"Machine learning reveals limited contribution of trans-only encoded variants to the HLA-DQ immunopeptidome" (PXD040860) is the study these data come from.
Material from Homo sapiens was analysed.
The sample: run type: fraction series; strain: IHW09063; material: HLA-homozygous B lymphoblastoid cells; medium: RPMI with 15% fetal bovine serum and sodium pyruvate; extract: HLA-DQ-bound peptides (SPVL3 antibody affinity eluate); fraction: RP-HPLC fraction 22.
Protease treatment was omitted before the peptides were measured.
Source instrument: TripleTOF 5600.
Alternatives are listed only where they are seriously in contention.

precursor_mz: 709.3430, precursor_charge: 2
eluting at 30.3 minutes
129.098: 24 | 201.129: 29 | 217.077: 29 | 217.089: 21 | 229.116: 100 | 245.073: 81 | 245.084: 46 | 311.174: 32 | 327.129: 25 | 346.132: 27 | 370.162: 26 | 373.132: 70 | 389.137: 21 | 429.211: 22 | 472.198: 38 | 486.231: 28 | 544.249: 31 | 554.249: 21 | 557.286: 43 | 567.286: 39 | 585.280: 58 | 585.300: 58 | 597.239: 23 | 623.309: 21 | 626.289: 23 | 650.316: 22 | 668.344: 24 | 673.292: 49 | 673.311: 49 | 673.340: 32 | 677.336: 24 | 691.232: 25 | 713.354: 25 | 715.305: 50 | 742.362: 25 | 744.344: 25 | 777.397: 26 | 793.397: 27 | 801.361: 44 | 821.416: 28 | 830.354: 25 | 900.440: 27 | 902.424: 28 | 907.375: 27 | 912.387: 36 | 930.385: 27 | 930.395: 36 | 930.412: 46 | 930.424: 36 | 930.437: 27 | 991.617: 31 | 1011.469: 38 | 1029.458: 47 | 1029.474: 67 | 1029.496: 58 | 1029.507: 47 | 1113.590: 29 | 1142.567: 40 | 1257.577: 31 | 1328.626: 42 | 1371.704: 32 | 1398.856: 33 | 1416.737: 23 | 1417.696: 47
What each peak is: 229.116: b2+, 429.211: b4+, 486.231: b5+, 585.280: b6+, 801.361: b8+, 930.412: b9+, 1029.474: b10+, 1142.567: b11+, 1257.577: b12+, 1328.626: b13+, 567.286: b6-H2O+, 668.344: b7-H2O+, 912.387: b9-H2O+, 1011.469: b10-H2O+, 201.129: a2+, 557.286: a6+, 902.424: a9+, 373.132: DEAG internal
Top candidate: LDEAGVTDEVLDAA (prob. 99%)
PTMs: none
Calculated mass: 1416.6620 Da
Matched intensity: 34%
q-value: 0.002
Source protein: Protein-tyrosine sulfotransferase 2 (TPST2, O60704)
Protein's organism: Homo sapiens